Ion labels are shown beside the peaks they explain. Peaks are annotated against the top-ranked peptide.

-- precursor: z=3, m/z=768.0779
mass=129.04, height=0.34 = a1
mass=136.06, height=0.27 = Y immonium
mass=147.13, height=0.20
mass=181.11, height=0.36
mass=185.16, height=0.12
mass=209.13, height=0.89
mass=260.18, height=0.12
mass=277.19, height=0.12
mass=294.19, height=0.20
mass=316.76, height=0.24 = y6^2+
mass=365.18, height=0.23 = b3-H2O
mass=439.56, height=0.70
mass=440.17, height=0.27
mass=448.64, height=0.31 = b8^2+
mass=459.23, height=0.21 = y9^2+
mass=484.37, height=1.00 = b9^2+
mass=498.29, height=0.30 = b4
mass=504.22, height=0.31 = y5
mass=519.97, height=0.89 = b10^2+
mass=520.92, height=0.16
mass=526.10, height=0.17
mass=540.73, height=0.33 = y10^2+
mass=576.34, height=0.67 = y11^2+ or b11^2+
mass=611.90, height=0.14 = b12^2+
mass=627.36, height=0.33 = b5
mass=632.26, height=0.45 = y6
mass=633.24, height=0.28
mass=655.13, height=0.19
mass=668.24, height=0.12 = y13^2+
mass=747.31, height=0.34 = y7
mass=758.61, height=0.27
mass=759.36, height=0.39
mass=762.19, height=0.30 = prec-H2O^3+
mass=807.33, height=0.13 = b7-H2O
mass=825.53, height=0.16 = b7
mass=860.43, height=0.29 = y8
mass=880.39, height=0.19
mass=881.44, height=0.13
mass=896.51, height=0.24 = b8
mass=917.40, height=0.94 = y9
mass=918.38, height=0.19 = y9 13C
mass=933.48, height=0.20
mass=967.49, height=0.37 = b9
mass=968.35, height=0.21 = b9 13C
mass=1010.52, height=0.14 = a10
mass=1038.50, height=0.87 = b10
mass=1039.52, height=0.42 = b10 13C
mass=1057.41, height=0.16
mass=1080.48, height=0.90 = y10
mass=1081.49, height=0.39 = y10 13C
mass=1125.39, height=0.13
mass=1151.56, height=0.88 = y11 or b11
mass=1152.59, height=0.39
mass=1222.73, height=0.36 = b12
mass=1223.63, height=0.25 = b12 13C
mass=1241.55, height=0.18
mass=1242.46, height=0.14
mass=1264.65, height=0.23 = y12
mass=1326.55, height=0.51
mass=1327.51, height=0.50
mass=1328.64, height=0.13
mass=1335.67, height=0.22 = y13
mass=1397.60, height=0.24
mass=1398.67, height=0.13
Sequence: RIIN[Deamidated]EPTAAALAYGLDKGTGNR, 90%
Mods: deamidation on N4; Formula: C99H164N30O33; Calculated monoisotopic mass: 2301.2077 Da; Cleavages seen: 12 of 21; Observed mass: 2301.212 Da; Order taken from the database: R1-N4, P6-T7, L11-A12, G18-R22

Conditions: Proteolysis: trypsin. Spectra from Orbitrap Fusion, fragmentation method HCD. Fragment masses are of low resolution, good to about 0.5 m/z.